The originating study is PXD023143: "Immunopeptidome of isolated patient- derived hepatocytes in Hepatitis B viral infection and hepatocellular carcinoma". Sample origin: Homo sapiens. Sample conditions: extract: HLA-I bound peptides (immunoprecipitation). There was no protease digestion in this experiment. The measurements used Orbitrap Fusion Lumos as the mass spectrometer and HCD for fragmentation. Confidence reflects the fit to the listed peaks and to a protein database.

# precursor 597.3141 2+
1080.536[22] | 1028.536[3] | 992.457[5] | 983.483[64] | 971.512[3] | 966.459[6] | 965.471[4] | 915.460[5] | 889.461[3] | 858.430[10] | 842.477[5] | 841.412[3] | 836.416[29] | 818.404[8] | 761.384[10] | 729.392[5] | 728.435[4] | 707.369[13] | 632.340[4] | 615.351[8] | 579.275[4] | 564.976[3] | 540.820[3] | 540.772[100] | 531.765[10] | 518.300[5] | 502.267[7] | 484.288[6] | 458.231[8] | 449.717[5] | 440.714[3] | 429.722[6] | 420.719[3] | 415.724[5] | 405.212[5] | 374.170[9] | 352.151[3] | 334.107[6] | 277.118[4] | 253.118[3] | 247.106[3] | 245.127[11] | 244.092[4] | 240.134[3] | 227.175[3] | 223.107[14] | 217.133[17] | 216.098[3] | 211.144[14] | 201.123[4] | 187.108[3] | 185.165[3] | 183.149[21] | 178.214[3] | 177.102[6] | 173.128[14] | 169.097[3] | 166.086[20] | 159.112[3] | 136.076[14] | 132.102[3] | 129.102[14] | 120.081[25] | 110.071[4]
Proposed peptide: LPFEKINEGF
Estimated confidence: 0.99
Modified residues: none; Molecular formula: C57H84N12O16; Mass error: +0.7 ppm; Intensity explained: 72%; Cleavages seen: 9 of 9; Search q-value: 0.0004; Neutral mass: 1192.614 Da; Order not fixed by the main ion series: none
Fragment matches: 166.086: y1; 223.107: y2; 352.151: y3; 579.275: y5; 707.369: y6; 836.416: y7; 983.483: y8; 1080.536: y9; 540.772: y9++; 211.144: b2; 615.351: b5; 728.435: b6; 842.477: b7; 971.512: b8; 1028.536: b9; 818.404: y7-H2O; 965.471: y8-H2O; 966.459: y8-NH3; 531.765: y9-H2O++; 183.149: a2; 216.098: int(NE-CO); 217.133: int(PF-CO); 244.092: int(NE); 245.127: int(PF); 277.118: int(FE); 374.170: int(PFE); 405.212: int(FEK); 502.267: int(PFEK); 518.300: int(FEKI); 729.392: int(PFEKIN); 120.081: imm. F